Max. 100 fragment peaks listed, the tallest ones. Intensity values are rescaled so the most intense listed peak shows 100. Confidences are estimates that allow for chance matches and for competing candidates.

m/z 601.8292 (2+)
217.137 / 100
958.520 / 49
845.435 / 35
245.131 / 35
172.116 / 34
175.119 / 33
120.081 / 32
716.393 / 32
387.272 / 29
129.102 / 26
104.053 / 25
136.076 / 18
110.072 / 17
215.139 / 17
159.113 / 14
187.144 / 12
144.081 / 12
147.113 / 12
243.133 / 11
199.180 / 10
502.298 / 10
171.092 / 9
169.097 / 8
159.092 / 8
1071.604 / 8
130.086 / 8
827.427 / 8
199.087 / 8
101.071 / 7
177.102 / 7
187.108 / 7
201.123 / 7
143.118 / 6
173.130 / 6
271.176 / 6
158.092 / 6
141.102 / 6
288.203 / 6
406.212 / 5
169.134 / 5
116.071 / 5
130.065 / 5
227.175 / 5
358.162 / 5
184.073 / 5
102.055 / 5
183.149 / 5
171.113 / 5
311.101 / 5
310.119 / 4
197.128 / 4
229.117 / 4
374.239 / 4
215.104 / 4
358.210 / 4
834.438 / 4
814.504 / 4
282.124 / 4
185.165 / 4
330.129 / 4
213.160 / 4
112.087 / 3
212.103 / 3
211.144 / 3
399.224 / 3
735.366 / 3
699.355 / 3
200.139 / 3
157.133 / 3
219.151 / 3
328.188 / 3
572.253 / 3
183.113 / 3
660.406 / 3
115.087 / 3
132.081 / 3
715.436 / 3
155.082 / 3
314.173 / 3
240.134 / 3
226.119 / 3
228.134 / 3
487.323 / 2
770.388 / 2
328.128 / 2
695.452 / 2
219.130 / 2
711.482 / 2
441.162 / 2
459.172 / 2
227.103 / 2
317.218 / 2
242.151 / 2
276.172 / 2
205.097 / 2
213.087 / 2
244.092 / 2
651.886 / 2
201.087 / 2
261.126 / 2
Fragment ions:
y1 175.12
y2 288.20
y3 387.27
y4 502.30
y6 716.39
y7 845.44
y8 958.52
y9 1071.60
b2 245.13
y1-NH3 158.09
y2-NH3 271.18
y7-H2O 827.43
a2 217.14
int. VL-CO 185.17
int. DV-CO 187.11
int. LL-CO 199.18
int. VL 213.16
int. DV 215.10
int. LE-CO 215.14
int. LL 227.18
int. LE 243.13
int. VDV 314.17
int. DVL 328.19
int. DVD 330.13
int. LED 358.16
int. EDVD 459.17
E immonium 102.06
M immonium 104.05
R-NH3 immonium 112.09
Match: MLLEDVDVLR
Confidence: 99%
Molecular formula: C52H91N13O17S
Precursor error: +5.1 ppm
Matched intensity: 52%
Cleavages seen: 8 of 9
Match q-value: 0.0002
From protein: NADPH:adrenodoxin oxidoreductase, mitochondrial (NCU08005, Q7SAN6)
Position in protein: 209-218
Observed mass: 1201.644 Da
Order not fixed by the main ion series: D5-V6

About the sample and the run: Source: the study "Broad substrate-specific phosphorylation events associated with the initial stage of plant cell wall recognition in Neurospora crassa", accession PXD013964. In terms of species, the sample is from Neurospora crassa. Digestion: trypsin. Instrument used: Q Exactive.